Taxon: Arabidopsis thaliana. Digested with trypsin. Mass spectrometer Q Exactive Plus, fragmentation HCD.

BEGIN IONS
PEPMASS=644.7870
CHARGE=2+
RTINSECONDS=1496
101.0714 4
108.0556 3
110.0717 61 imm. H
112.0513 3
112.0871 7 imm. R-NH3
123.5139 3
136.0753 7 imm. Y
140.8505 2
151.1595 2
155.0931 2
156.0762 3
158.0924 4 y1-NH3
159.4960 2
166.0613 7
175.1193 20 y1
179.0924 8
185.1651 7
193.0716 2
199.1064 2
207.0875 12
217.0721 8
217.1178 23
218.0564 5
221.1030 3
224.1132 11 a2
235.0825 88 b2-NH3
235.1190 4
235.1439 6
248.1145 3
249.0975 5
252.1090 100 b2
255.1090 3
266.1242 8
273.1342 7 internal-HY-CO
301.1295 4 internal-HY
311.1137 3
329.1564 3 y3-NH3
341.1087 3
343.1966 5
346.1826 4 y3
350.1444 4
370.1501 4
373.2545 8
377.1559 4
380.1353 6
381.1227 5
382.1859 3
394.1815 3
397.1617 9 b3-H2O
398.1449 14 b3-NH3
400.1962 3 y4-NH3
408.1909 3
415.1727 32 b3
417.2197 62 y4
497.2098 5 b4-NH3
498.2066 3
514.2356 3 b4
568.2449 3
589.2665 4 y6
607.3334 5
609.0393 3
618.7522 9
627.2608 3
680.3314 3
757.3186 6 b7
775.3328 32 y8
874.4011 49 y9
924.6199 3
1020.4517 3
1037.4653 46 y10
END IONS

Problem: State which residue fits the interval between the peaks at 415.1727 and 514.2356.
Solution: The distance between the peaks is 99.0629, which fits the residue mass of valine (V), 99.0684.

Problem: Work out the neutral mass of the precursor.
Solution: Using (m/z − 1.00728) × 2, the mass is 1287.559 Da.

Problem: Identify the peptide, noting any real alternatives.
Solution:
* NHYVEGGDAGNR (99%)

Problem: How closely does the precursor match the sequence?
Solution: Referenced to the computed m/z of 644.7869, the error is +0.2 ppm.